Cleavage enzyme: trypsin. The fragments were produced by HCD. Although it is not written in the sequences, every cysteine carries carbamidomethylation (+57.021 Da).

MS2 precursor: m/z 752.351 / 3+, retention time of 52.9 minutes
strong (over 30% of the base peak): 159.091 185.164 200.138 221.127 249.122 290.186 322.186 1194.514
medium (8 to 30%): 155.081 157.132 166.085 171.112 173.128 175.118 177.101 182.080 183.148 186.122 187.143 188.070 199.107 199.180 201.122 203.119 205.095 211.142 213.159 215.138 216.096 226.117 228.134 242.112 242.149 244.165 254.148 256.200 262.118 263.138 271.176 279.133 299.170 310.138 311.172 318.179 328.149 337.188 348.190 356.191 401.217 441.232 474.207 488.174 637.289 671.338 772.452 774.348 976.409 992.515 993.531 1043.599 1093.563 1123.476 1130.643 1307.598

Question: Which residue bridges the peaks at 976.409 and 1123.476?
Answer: The gap equals 147.067 and corresponds to phenylalanine (F), which has a residue mass of 147.068.

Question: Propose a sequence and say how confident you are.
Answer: TFVCPTEIIAFSDHAEDFR (0.99)

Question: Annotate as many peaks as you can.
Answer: y1 +R at 175.118, y2 +F at 322.186, y5 +AED at 637.289, y6 +H at 774.348, y8 +SD at 976.409, y9 +F at 1123.476, y10 +A at 1194.514, y11 +I at 1307.598, b2 +TF at 249.122, b3 +V at 348.190, a2 at 221.127, int(PTE-18) at 310.138, int(PTE) at 328.149, int(PTEI) at 441.232

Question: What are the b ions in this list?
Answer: b2 and b3.

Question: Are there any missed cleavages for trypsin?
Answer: None.

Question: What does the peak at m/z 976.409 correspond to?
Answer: m/z 976.409 is assigned as y8, that is, the last 8 residues (SDHAEDFR), charge 1+.